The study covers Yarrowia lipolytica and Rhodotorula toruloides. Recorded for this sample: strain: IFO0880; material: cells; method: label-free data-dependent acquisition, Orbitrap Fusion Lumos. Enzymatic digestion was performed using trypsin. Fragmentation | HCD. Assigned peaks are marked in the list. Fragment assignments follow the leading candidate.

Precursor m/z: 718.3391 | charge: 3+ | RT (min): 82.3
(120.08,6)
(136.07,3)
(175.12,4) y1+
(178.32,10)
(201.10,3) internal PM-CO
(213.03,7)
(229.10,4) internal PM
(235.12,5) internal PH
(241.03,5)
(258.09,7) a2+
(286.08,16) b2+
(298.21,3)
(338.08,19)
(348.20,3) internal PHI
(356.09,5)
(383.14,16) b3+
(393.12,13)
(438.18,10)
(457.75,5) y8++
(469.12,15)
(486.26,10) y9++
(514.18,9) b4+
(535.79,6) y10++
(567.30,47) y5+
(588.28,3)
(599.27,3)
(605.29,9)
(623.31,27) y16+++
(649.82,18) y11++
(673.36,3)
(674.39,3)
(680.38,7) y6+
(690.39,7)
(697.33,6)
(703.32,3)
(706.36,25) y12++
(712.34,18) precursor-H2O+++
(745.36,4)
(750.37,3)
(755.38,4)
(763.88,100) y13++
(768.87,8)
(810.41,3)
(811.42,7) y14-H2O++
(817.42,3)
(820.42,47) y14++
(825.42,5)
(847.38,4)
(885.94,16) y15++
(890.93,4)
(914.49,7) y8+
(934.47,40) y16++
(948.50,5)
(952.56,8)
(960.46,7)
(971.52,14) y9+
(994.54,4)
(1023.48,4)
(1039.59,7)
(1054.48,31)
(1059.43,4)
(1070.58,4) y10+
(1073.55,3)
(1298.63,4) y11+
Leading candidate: C[Nethylmaleimide]GPMIDLC[Nethylmaleimide]VGPHIPHTGR
Chance of being right: 99%
PTMs: N-ethylmaleimide on C1 and N-ethylmaleimide on C8; Formula: C93H145N27O26S3; Intensity explained: 66%; Cleavages seen: 12 of 17; Order taken from the database: C1-G2, P11-H12, P14-G17